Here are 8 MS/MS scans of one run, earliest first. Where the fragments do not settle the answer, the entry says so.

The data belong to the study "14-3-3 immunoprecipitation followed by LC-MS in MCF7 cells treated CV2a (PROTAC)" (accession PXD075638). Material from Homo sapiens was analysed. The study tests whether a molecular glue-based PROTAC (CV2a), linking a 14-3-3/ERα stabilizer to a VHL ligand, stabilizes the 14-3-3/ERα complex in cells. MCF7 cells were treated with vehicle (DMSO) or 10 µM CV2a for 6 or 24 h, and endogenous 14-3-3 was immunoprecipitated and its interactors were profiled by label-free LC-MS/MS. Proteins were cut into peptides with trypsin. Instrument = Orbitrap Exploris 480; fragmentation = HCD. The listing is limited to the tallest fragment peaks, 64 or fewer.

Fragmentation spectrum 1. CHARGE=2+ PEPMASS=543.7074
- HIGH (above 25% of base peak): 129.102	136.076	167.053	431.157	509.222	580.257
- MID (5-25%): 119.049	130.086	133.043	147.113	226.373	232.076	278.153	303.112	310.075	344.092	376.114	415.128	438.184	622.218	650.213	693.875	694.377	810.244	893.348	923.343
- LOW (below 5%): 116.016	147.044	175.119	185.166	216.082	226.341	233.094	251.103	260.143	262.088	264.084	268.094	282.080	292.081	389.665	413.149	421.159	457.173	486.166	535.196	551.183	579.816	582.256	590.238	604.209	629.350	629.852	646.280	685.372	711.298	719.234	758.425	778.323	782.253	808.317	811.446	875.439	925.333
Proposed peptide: YDD(-h2o)MAAC(cam)MK 0.80; or YD(-h2o)DMAAC(cam)MK 0.10
The fragments leave the site open.
Fragment annotation for the first candidate: 147.113 [y1 +K], 278.153 [y2 +M], 438.184 [y3 +C(cam)], 509.222 [y4 +A], 580.257 [y5 +A], 711.298 [y6 +M], 808.317 [y7 +D(-h2o)], 923.343 [y8 +D], 376.114 [b3 +YDD(-h2o)], 129.102 [y1-H2O], 130.086 [y1-NH3], 260.143 [y2-H2O], 421.159 [y3-NH3], 251.103 [a2], 535.196 [prec-NH3++], 232.076 [internal AC(cam)], 264.084 [internal C(cam)M-CO], 292.081 [internal C(cam)M], 303.112 [internal AAC(cam)], 344.092 [internal DD(-h2o)M], 415.128 [internal DD(-h2o)MA], 133.043 [immonium C(cam)], 136.076 [immonium Y]

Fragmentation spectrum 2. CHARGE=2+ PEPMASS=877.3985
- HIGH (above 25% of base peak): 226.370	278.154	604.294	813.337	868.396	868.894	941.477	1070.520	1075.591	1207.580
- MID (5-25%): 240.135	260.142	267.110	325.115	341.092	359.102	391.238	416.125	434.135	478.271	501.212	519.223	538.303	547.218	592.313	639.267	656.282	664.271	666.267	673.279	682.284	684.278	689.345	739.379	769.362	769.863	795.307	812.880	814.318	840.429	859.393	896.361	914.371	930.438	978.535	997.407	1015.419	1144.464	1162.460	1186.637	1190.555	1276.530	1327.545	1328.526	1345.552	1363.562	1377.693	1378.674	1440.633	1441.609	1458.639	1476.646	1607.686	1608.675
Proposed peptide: ESC(cam)GIHETTFNSIMK 0.99
Mods: carbamidomethylation on C3
Monoisotopic mass: 1752.7811 Da
Backbone bonds with an ion: 14 of 14
Cleavage: one end was not made by the enzyme
Stretches of unproven order: none
Fragment annotation: 278.154 [y2 +MK], 391.238 [y3 +I], 478.271 [y4 +S], 592.313 [y5 +N], 739.379 [y6 +F], 840.429 [y7 +T], 941.477 [y8 +T], 1070.520 [y9 +E], 1207.580 [y10 +H], 604.294 [y10++], 1377.693 [y12 +GI], 689.345 [y12++], 769.362 [y13++ +C(cam)], 812.880 [y14++ +S], 434.135 [b4], 547.218 [b5 +I], 684.278 [b6 +H], 914.371 [b8 +ET], 1015.419 [b9 +T], 1276.530 [b11 +FN], 1363.562 [b12 +S], 682.284 [b12++], 1476.646 [b13 +I], 1607.686 [b14 +M], 260.142 [y2-H2O], 1190.555 [y10-NH3], 359.102 [b3-H2O], 416.125 [b4-H2O], 666.267 [b6-H2O], 795.307 [b7-H2O], 896.361 [b8-H2O], 997.407 [b9-H2O], 1144.464 [b10-H2O], 1345.552 [b12-H2O], 673.279 [b12-H2O++], 1458.639 [b13-H2O], 519.223 [a5], 656.282 [a6], 868.396 [prec-H2O++], 868.894 [prec-NH3++], 267.110 [internal HE], 769.863 [y13++ M+1], 1608.675 [b14 M+1]

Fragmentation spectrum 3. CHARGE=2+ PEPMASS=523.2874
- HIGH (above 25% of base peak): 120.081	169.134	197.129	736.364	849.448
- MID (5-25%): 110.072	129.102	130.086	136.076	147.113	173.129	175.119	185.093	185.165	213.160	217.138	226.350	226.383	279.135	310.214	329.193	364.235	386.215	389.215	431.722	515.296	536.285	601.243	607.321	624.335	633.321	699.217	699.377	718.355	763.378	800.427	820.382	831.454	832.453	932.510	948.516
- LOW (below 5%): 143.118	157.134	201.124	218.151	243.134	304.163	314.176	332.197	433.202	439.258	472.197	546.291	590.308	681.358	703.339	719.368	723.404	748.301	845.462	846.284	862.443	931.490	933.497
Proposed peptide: PVLEAFGNAK 0.99
Mods: none
Monoisotopic mass: 1044.5604 Da
Backbone bonds with an ion: 9 of 9
Cleavage: one end was not made by the enzyme
Stretches of unproven order: none
Fragment annotation: 147.113 [y1 +K], 218.151 [y2 +A], 332.197 [y3 +N], 389.215 [y4 +G], 536.285 [y5 +F], 607.321 [y6 +A], 304.163 [y6++], 736.364 [y7 +E], 849.448 [y8 +L], 948.516 [y9 +V], 197.129 [b2 +PV], 310.214 [b3 +L], 439.258 [b4 +E], 129.102 [y1-H2O], 130.086 [y1-NH3], 201.124 [y2-NH3], 718.355 [y7-H2O], 931.490 [y9-NH3], 169.134 [a2], 185.165 [internal VL-CO], 213.160 [internal VL], 243.134 [internal LE], 120.081 [immonium F]

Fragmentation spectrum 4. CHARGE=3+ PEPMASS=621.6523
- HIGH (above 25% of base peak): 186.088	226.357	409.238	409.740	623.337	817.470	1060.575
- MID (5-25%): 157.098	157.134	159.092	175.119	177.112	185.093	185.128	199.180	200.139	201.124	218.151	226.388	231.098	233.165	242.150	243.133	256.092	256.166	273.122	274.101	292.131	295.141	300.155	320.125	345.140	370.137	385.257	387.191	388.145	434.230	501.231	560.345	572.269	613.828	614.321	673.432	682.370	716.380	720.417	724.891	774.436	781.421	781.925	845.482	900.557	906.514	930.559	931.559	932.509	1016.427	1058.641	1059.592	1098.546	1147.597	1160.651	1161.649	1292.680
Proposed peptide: (carb)-AASDIAMTELPPTHPIR 0.85
Mods: carbamylation on the N-terminus
Monoisotopic mass: 1861.9356 Da
Backbone bonds with an ion: 12 of 16
Stretches of unproven order: A1-A2, P12-H14, P15-I16
Fragment annotation: 175.119 [y1 +R], 385.257 [y3 +PI], 720.417 [y6 +PTH], 817.470 [y7 +P], 409.238 [y7++], 930.559 [y8 +L], 1059.592 [y9 +E], 1160.651 [y10 +T], 186.088 [b2 +(carb)-AA], 273.122 [b3 +S], 388.145 [b4 +D], 501.231 [b5 +I], 572.269 [b6 +A], 370.137 [b4-H2O], 256.092 [internal ASD-H2O], 274.101 [internal ASD], 300.155 [internal DIA], 387.191 [internal ASDI], 409.740 [y7++ M+1]

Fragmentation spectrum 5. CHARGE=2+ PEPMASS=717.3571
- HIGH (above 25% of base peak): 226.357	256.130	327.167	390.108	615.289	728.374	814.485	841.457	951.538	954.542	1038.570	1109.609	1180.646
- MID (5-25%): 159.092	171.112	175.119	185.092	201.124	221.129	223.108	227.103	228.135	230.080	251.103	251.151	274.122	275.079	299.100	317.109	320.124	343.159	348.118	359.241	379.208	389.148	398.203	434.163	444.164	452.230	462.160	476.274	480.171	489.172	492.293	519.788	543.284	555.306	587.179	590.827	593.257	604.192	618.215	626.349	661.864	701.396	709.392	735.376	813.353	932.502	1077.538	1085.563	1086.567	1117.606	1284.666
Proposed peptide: GGDSYIILYNYR 0.99
Mods: none
Monoisotopic mass: 1432.6987 Da
Backbone bonds with an ion: 8 of 11
Cleavage: one end was not made by the enzyme
Stretches of unproven order: G1-D3, N10-Y11
Fragment annotation: 175.119 [y1 +R], 452.230 [y3 +NY], 615.289 [y4 +Y], 728.374 [y5 +L], 841.457 [y6 +I], 954.542 [y7 +I], 1117.606 [y8 +Y], 230.080 [b3 +GGD], 317.109 [b4 +S], 480.171 [b5 +Y], 593.257 [b6 +I], 299.100 [b4-H2O], 462.160 [b5-H2O]

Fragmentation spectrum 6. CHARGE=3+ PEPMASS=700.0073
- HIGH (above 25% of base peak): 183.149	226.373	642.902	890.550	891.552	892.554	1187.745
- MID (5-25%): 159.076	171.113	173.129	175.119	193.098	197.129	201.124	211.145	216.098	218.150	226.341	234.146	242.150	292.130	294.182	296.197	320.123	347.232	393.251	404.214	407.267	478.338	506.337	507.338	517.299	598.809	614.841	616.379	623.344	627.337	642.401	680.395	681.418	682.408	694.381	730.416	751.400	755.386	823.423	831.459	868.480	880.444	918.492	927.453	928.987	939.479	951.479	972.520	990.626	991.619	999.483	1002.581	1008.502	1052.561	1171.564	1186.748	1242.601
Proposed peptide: GIVDQSQQAYQE(cam)AFEISK 0.35
Fragment annotation: 234.146 [y2 +SK], 347.232 [y3 +I], 623.344 [y5 +FE], 694.381 [y6 +A], 880.444 [y7 +E(cam)], 1008.502 [y8 +Q], 1171.564 [y9 +Y], 1242.601 [y10 +A], 171.113 [b2 +GI], 927.453 [b9]

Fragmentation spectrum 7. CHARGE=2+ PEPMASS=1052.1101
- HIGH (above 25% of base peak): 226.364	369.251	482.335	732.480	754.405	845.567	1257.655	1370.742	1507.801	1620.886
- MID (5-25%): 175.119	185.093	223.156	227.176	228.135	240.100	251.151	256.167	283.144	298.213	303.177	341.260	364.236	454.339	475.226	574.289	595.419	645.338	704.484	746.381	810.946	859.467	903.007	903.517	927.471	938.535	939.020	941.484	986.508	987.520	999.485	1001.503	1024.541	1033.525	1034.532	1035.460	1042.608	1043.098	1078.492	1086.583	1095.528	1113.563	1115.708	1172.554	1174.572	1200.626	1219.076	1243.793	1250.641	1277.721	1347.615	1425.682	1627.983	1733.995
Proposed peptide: ILAAILHLGNVQITAVGNER with an M+1 precursor 0.99
Mods: none
Monoisotopic mass: 2101.2008 Da
Backbone bonds with an ion: 16 of 19
Stretches of unproven order: G17-E19
Fragment annotation: 175.119 [y1 +R], 475.226 [y4 +GNE], 574.289 [y5 +V], 645.338 [y6 +A], 746.381 [y7 +T], 859.467 [y8 +I], 987.520 [y9 +Q], 1086.583 [y10 +V], 1200.626 [y11 +N], 1257.655 [y12 +G], 1370.742 [y13 +L], 1507.801 [y14 +H], 754.405 [y14++], 1620.886 [y15 +L], 810.946 [y15++], 903.007 [y17++ +AI], 938.535 [y18++ +A], 227.176 [b2 +IL], 298.213 [b3 +A], 369.251 [b4 +A], 482.335 [b5 +I], 595.419 [b6 +L], 732.480 [b7 +H], 845.567 [b8 +L], 1115.708 [b11 +GNV], 1627.983 [b16], 454.339 [a5], 704.484 [a7], 1042.608 [prec-H2O++], 1043.098 [prec-NH3++], 223.156 [internal LH-CO], 228.135 [internal VQ], 251.151 [internal LH], 256.167 [internal LAA], 364.236 [internal ILH]

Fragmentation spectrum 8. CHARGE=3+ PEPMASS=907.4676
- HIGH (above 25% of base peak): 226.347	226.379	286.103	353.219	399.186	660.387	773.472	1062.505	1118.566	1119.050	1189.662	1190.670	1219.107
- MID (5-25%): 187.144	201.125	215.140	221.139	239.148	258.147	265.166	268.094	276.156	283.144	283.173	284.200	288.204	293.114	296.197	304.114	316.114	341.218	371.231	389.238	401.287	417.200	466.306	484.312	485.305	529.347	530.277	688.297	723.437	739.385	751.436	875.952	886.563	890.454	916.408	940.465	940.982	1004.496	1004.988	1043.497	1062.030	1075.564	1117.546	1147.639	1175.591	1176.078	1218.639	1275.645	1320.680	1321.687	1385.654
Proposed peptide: none found